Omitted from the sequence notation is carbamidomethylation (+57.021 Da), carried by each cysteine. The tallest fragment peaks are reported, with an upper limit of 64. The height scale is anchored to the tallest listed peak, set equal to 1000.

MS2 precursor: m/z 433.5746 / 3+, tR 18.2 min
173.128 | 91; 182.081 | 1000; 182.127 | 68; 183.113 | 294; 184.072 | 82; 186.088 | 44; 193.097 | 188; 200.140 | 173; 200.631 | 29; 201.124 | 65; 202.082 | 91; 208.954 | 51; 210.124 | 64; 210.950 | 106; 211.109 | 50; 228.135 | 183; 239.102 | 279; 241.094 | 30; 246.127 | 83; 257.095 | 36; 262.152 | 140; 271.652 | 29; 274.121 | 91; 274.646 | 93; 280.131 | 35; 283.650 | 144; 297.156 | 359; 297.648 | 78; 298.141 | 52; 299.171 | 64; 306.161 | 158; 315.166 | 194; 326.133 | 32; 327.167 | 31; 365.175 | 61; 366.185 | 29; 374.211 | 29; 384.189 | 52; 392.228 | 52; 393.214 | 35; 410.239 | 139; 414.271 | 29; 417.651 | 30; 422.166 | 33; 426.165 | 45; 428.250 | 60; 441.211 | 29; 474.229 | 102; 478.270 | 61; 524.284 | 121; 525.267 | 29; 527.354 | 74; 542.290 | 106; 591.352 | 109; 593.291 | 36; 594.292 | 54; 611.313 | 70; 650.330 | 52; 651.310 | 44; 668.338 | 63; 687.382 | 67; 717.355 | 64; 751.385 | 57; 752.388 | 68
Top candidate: GIINAIKDPDSR [0.90]
Elemental formula: C55H95N17O19 | Theoretical neutral mass: 1297.6990 Da | Mass error: +2.3 ppm | Share of listed intensity explained: 5% | Neutral mass: 1297.702 Da | Stretches of unproven order: G1-I6, K7-D8, P9-D10, S11-R12
Interpreted peaks:
262.152 y(2)
474.229 y(4)
717.355 y(6)

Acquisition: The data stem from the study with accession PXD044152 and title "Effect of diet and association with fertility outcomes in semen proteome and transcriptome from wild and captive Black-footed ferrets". The material is from Mustela nigripes. Semen pellets lysed in RIPA buffer with protease/phosphatase inhibitors; S-Trap tryptic digestion; C18 nanoLC (60 min) on Orbitrap Exploris 480, data-dependent top-30 HCD acquisition; label-free quantification with MSFragger/IonQuant. Conditions of this sample: material: semen (pooled by diet group); method: C18 nanoLC 60 min, Orbitrap Exploris 480, data-dependent acquisition. Proteins were cut into peptides with trypsin.